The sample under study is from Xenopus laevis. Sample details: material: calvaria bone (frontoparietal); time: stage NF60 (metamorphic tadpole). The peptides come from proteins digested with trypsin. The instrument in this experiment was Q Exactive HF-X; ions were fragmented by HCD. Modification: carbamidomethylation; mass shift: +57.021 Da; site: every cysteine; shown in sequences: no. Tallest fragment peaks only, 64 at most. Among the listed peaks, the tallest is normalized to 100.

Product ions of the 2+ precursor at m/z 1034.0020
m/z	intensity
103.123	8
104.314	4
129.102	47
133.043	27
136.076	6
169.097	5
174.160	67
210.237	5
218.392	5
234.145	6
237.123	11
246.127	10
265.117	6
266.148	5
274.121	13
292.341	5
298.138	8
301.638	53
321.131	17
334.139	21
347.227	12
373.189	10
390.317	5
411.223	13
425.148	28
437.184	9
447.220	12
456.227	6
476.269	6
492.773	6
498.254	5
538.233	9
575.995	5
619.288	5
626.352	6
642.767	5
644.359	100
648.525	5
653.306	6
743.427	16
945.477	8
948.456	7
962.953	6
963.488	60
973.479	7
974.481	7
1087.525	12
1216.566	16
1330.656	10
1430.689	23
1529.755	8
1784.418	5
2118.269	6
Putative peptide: TYCIVTLENDDVPAELSK [0.99]
Modifications: only the fixed ones | Calculated monoisotopic mass: 2065.9878 Da | Matched intensity: 52% | Cleavages seen: 12 of 17 | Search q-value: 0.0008 | Neutral mass: 2065.989 Da
Ions assigned: y2 (234.145) | y3 (347.227) | y4 (476.269) | y6 (644.359) | y7 (743.427) | y9 (973.479) | y10 (1087.525) | y11 (1216.566) | y13 (1430.689) | y14 (1529.755) | b2 (265.117) | b3 (425.148) | b4 (538.233) | y1-H2O (129.102) | y6-H2O (626.352) | b5-H2O (619.288) | a2 (237.123) | internal-PAE (298.138) | internal-CIV (373.189) | internal-PAEL (411.223) | internal-YCI (437.184) | internal-PAELS (498.254) | imm(C(cam)) (133.043) | imm(Y) (136.076) | y9 isotope (974.481)